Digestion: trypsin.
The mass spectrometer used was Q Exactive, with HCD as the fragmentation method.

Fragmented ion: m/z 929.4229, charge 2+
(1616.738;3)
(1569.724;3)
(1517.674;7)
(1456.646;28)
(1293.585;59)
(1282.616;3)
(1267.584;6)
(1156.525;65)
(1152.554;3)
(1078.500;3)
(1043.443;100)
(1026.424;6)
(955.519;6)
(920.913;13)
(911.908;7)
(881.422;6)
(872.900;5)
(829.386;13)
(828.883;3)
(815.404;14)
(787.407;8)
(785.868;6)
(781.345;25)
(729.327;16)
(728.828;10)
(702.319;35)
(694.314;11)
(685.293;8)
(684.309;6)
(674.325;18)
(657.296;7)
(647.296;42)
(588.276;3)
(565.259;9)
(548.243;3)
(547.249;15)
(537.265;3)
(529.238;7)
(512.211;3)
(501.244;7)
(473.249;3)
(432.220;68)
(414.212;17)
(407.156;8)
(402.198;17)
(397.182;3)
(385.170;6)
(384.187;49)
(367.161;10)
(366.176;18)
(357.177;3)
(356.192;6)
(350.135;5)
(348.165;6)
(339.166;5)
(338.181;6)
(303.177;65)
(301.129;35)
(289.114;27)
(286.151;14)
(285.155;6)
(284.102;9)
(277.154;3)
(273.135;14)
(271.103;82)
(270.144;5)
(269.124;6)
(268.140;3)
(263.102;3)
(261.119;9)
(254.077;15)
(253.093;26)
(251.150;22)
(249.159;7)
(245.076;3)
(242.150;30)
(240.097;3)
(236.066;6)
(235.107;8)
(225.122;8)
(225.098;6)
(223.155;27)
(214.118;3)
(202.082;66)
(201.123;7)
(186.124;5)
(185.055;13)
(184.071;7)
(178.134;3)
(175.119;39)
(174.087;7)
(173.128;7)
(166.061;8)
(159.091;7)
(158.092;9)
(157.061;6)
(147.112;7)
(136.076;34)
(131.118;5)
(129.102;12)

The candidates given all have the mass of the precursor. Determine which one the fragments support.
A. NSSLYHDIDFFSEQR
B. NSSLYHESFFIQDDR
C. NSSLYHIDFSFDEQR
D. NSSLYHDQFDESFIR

C fits best. b and y ion matches: 15 for A, 13 for B, 20 for C and 13 for D.

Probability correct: 99%
Fragment assignments: 175.119 (y1+), 303.177 (y2+), 432.220 (y3+), 547.249 (y4+), 694.314 (y5+), 781.345 (y6+), 1043.443 (y8+), 1156.525 (y9+), 1293.585 (y10+), 647.296 (y10++), 1456.646 (y11+), 728.828 (y11++), 1569.724 (y12+), 828.883 (y13++), 202.082 (b2+), 289.114 (b3+), 402.198 (b4+), 565.259 (b5+), 702.319 (b6+), 815.404 (b7+), 158.092 (y1-NH3+), 286.151 (y2-NH3+), 414.212 (y3-H2O+), 529.238 (y4-H2O+), 1026.424 (y8-NH3+), 184.071 (b2-H2O+), 185.055 (b2-NH3+), 271.103 (b3-H2O+), 384.187 (b4-H2O+), 385.170 (b4-NH3+), 684.309 (b6-H2O+), 685.293 (b6-NH3+), 174.087 (a2+), 261.119 (a3+), 537.265 (a5+), 674.325 (a6+), 787.407 (a7+), 920.913 (p-NH3++), 173.128 (int SL-CO), 201.123 (int SL), 223.155 (int HI-CO), 235.107 (int FS), 245.076 (int DE), 249.159 (int LY-CO), 251.150 (int HI), 263.102 (int DF), 273.135 (int YH-CO), 277.154 (int LY), 301.129 (int YH), 350.135 (int DFS), 366.176 (int HID), 501.244 (int SLYH), 136.076 (immonium Y), 729.327 (y11++ M+1)